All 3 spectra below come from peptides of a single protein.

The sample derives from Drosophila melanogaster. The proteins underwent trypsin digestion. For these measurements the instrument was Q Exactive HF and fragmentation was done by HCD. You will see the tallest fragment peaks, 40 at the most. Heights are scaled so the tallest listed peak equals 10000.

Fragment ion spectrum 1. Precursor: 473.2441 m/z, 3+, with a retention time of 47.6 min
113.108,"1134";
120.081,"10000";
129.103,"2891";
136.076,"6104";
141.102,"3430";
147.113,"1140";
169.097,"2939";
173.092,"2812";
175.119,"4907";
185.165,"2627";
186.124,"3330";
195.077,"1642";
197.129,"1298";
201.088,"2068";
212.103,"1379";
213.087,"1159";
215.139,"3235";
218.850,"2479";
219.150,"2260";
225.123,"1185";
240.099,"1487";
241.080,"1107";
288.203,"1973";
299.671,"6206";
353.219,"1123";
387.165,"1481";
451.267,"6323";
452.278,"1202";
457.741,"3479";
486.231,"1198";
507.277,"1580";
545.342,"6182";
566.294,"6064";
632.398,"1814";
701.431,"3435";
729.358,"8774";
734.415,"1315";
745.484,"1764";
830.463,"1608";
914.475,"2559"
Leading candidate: QEFVK(+57.02)YDYLR 90%
Fragment annotation: 120.08 imm(F); 729.36 y5; 451.27 y3; 136.08 imm(Y); 566.29 y4; 175.12 y1; 457.74 y6(2+); 914.48 y6; 288.20 y2; 507.28 y7(2+); 240.10 b2-18; 387.17 b3-18; 486.23 b4-18; 241.08 b2-17

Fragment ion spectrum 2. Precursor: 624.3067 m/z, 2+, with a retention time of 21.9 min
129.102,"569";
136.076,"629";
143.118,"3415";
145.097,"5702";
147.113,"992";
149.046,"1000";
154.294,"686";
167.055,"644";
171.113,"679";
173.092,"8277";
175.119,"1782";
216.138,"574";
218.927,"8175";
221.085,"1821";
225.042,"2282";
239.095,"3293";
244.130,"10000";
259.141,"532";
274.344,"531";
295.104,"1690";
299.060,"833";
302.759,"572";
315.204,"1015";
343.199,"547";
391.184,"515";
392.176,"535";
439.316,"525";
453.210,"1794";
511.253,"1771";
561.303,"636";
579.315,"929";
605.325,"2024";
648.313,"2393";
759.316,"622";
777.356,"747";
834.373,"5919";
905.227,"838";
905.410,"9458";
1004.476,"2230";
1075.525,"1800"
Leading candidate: TAAVAGEHSGGYK 99%
Fragment annotation: 244.13 b3; 905.41 y9; 173.09 b2; 834.37 y8; 145.10 a2; 143.12 int(AV-28); 648.31 y6; 1004.48 y10; 1075.53 y11; 453.21 y9(2+); 511.25 y5; 315.20 a4; 147.11 y1; 777.36 y7; 171.11 int(AV); 136.08 imm(Y); 216.14 a3; 129.10 y1-18; 343.20 b4

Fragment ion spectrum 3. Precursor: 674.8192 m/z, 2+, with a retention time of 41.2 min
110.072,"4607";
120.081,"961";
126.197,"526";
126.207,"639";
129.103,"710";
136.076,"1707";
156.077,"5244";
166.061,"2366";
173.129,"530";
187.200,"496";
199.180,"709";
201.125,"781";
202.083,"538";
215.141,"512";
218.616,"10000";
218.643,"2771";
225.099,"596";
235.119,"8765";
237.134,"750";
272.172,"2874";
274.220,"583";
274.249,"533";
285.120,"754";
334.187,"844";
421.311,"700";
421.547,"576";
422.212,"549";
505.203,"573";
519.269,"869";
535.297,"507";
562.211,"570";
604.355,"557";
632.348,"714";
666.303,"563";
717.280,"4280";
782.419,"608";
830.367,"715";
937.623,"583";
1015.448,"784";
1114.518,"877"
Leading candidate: PHVNALPDGYEH 99%
Fragment annotation: 235.12 b2; 156.08 y1; 110.07 imm(H); 717.28 y6; 136.08 imm(Y); 1114.52 y10; 519.27 b5; 334.19 b3; 1015.45 y9; 285.12 y2; 237.13 int(HV); 830.37 y7; 632.35 b6; 505.20 y4; 562.21 int(PDGYE); 666.30 precursor-17(2+); 604.36 a6; 422.21 int(HVNA)

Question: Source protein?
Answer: Levy, isoform A (levy, Q9W1N3).

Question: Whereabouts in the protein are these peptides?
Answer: TAAVAGEHSGGYK (24-36), QEFVKYDYLR (70-79), PHVNALPDGYEH (98-109).

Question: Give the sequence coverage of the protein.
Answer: Out of 109 residues, 35; that is 32%.